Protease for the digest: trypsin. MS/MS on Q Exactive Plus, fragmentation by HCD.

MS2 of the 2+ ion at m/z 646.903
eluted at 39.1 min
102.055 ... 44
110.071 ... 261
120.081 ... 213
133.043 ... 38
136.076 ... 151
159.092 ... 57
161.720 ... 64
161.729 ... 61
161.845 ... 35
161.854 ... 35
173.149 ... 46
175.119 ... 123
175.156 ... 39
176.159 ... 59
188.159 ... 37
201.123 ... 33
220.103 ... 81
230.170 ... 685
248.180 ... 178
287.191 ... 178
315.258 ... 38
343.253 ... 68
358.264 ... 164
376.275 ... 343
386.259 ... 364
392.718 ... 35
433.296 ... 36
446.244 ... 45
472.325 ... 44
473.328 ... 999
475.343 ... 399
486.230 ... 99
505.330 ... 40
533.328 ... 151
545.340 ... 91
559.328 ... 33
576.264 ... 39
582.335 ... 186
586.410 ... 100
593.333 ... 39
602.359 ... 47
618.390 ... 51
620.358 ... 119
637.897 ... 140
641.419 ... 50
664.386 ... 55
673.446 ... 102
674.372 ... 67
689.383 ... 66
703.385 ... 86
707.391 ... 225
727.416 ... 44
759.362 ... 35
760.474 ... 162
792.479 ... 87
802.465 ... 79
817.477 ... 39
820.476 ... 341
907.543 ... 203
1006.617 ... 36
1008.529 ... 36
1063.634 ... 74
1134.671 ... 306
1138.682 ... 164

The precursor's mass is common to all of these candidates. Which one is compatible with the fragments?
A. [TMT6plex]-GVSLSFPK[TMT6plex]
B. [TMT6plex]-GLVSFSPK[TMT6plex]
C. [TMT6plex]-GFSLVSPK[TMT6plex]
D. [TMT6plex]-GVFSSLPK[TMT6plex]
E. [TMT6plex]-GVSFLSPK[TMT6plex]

Chosen: D ([TMT6plex]-GVFSSLPK[TMT6plex]). Matched b and y fragment ions: 7 for A, 5 for B, 5 for C, 13 for D and 9 for E.

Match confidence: near certain, 99%
Peak annotations: imm F 120.081, internal-SL 201.123, intact tag 230.170, b1 287.191, a2 358.264, y1 376.275, b2 386.259, y2 473.328, a3 505.330, b3 533.328, y3 586.410, b4 620.358, p-H2O++ 637.897, y4 673.446, b5-H2O 689.383, b5 707.391, y5 760.474, a6 792.479, b6-H2O 802.465, b6 820.476, y6 907.543, y7 1006.617